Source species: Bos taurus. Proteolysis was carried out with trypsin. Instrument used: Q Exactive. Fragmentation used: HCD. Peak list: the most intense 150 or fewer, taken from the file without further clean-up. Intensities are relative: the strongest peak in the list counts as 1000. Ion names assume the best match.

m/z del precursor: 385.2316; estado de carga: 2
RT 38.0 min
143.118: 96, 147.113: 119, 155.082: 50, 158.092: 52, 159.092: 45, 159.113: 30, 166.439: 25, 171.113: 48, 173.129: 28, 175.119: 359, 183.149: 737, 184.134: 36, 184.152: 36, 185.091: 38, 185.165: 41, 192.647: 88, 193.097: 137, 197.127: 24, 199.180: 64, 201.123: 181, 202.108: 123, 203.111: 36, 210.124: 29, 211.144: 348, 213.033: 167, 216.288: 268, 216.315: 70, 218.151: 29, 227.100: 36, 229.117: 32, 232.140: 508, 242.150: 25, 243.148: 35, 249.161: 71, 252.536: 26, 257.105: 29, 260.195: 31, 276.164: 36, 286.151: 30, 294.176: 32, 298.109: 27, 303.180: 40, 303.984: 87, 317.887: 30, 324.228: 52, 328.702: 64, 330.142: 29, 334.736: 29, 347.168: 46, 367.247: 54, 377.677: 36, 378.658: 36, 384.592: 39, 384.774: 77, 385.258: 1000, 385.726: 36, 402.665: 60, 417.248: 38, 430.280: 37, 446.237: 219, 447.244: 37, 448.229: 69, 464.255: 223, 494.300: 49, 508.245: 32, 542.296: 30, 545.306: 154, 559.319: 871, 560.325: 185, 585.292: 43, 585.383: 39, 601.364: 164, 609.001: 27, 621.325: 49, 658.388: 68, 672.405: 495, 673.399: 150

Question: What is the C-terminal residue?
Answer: R, that is, arginine.

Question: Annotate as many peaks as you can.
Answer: y1 175.12, y2 232.14, y3 347.17, y4 446.24, y5 559.32, y6 672.41, b2 211.14, b3 324.23, y1-NH3 158.09, y3-NH3 330.14, y5-NH3 542.30, a2 183.15, a2+i 184.15, y4+i 447.24, y5+i 560.33

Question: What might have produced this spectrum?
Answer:
1) PLLVDGR, confident, 99%

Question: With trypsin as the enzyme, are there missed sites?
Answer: No.

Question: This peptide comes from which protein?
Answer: N-terminal asparagine amidase (NTAN1, A0A3Q1NBY0), residues 2 to 8.

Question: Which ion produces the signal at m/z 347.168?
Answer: You are looking at y3 at m/z 347.168, which corresponds to the last 3 residues (DGR), charge 1+.

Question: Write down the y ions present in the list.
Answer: y1, y2, y3, y4, y5 and y6.